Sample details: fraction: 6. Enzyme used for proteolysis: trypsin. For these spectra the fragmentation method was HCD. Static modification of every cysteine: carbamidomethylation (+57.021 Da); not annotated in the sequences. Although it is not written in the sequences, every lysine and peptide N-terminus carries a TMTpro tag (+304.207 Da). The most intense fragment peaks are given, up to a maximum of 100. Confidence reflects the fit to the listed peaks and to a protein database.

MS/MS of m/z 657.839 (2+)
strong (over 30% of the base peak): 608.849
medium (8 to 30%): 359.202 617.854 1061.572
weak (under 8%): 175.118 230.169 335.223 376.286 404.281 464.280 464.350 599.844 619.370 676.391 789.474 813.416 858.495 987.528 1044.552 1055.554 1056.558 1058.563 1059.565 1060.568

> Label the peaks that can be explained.
y1	175.12
y3	359.20
a1	376.29
b1	404.28
prec-H3PO4++	608.85
b4	619.37
b5	676.39
b6	789.47
y9-H3PO4	813.42
b7-H3PO4	858.50

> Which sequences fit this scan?
VSGAGLS(+79.97)PSR (confidence 0.99)

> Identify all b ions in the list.
b1, b4, b5 and b6.